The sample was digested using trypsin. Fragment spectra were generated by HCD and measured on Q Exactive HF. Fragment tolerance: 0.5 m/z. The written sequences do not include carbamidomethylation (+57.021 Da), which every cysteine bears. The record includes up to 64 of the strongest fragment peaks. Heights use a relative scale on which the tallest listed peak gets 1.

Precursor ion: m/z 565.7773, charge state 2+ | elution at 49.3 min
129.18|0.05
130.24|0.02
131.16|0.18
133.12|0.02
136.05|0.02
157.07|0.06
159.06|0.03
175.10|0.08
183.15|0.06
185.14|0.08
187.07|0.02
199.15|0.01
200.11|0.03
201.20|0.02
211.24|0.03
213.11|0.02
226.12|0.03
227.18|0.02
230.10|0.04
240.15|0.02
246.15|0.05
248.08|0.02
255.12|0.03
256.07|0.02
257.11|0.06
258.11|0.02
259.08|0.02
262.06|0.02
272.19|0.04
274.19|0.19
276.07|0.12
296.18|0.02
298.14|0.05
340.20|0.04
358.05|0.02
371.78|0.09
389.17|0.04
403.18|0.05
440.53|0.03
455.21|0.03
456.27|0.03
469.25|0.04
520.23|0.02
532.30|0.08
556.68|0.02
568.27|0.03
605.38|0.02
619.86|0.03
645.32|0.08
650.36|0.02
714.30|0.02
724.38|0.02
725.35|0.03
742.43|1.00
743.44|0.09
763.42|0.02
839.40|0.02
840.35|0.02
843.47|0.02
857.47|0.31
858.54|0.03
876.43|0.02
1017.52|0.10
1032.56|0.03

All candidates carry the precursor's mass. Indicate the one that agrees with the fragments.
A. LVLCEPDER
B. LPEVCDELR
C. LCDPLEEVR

LCDPLEEVR, candidate C.

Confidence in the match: almost certain
Peak assignments: 157.07 y1-H2O, 175.10 y1, 246.15 a2, 274.19 b2 or y2, 371.78 y6++, 389.17 b3, 403.18 y3, 532.30 y4, 645.32 y5, 724.38 y6-H2O, 725.35 y6-NH3, 742.43 y6, 743.44 y6 iso1, 857.47 y7, 858.54 y7 iso1, 1017.52 y8